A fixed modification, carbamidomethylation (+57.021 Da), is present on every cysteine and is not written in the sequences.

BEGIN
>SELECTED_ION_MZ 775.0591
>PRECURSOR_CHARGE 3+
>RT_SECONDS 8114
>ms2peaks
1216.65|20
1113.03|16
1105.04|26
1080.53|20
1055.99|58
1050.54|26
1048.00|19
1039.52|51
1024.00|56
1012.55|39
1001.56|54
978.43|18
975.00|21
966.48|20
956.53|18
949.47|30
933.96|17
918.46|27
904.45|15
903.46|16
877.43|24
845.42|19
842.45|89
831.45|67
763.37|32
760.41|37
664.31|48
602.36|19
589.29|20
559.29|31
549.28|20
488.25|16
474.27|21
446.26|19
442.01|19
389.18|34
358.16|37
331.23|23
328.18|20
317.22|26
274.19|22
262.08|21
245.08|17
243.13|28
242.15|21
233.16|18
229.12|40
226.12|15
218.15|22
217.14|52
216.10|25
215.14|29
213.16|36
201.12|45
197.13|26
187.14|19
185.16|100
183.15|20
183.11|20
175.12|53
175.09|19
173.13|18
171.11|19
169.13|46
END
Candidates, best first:
1. VLDELTMSRSDLEM(+15.99)QIEGLK | more likely than not, 65%
2. VLDELTM(+15.99)SRSDLEMQIEGLK | less likely, 20%
3. LMELYERLEELDADKAEVR as its M+1 isotope | less likely, 5%
Protein: Keratin, type I cytoskeletal 13-like (LOC115575999, A0A671WEC4); Location: 208-227
Fragment matches, assuming the first:
- a2, 185.16
- y18²⁺, 1055.99
- y18-CH4SO²⁺, 1024.00
- y9-CH4SO, 1012.55
- b2, 213.16
- y3, 317.22
- y15²⁺, 877.43
- b3, 328.18
- y4, 446.26
- y15-CH4SO²⁺, 845.42
- y16²⁺, 933.96

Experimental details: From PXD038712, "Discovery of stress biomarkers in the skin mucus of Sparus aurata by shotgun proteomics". Sample species: Sparus aurata. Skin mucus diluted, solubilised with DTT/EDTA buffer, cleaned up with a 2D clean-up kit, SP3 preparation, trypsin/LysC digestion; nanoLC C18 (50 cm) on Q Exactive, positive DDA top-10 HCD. Sample details: material: skin mucus; treatment: hypoxia. Protease for the digest: trypsin. Instrument: Q Exactive.